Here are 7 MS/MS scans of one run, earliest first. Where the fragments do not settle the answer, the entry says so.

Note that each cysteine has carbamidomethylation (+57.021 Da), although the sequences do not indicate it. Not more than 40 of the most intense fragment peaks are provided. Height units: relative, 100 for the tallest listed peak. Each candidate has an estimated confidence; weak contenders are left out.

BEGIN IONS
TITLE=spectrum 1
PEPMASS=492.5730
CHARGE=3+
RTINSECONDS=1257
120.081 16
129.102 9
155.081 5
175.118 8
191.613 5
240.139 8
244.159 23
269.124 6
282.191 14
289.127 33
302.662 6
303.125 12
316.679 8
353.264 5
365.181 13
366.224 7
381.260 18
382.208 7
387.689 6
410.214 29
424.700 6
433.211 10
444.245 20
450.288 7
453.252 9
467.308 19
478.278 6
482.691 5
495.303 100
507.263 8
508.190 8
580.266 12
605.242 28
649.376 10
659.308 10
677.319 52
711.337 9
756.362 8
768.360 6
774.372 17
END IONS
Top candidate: no reliable match

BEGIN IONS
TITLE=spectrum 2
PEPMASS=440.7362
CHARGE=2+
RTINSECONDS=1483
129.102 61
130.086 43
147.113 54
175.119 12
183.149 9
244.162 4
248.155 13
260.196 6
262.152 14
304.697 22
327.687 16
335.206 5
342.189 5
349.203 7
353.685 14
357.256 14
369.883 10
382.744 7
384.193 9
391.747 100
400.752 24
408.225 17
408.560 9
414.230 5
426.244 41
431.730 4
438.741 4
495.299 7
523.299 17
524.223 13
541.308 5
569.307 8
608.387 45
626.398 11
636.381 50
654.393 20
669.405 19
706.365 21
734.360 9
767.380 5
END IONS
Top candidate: LSRS[Phospho]PLK
Assignment confidence: favoured, 75%
Runners-up: something unlisted [outside chance, 25%]
Annotation:
precursor-H3PO4++ 391.747
y1-H2O 129.102
y1 147.113
b6-H3PO4 636.381
y1-NH3 130.086
b4-H3PO4 426.244
a6 706.365
y6-H3PO4 669.405
b5-H3PO4 523.299
b5-H3PO4++ 262.152
b4 524.223
y6++ 384.193
b6 734.360
y2 260.196
y6 767.380
y6-H3PO4++ 335.206
precursor-H2O++ 431.730

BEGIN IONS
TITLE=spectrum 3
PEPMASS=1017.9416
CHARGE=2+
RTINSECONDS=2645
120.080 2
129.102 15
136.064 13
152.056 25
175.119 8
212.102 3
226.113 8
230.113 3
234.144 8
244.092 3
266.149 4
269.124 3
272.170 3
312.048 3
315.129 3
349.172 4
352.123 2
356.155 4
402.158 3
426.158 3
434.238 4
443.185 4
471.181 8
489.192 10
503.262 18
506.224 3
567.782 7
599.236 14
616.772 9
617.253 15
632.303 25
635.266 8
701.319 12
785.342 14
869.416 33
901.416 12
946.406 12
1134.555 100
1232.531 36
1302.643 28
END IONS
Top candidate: unassigned

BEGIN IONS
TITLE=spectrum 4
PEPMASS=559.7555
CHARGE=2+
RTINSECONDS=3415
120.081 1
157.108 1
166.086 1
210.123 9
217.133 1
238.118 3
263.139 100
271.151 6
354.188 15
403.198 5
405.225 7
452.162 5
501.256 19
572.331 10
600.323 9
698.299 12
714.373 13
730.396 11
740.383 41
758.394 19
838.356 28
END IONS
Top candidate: no peptide assigned

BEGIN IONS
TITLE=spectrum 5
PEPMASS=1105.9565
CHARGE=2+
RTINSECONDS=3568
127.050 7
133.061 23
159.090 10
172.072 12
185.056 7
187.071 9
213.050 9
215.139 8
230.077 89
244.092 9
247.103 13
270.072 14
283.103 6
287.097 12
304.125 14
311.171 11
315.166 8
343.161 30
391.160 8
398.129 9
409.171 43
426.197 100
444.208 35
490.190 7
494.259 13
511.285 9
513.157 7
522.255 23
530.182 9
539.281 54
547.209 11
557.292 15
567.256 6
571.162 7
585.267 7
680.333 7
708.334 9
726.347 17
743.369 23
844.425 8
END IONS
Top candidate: unassigned

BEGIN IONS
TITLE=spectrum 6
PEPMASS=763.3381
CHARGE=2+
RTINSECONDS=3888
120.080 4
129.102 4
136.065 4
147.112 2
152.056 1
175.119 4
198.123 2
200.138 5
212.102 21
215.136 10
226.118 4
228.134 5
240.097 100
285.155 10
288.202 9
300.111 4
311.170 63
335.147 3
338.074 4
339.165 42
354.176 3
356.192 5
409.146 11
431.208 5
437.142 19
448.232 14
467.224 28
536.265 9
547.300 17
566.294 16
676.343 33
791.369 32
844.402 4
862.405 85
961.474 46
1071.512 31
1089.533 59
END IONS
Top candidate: not identified

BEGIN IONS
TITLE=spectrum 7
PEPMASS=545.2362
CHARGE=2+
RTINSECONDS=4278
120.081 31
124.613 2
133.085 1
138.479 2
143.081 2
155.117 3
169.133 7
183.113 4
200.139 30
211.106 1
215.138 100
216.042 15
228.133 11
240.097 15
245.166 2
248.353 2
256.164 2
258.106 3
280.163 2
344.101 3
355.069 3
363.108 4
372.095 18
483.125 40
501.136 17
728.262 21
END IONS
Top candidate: no confident match

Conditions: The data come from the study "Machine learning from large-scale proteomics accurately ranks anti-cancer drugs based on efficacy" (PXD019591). This sample is of Homo sapiens origin. Sample details: material: cancer cell line. Peptides were produced with trypsin as the protease. Acquisition was done on Q Exactive Plus.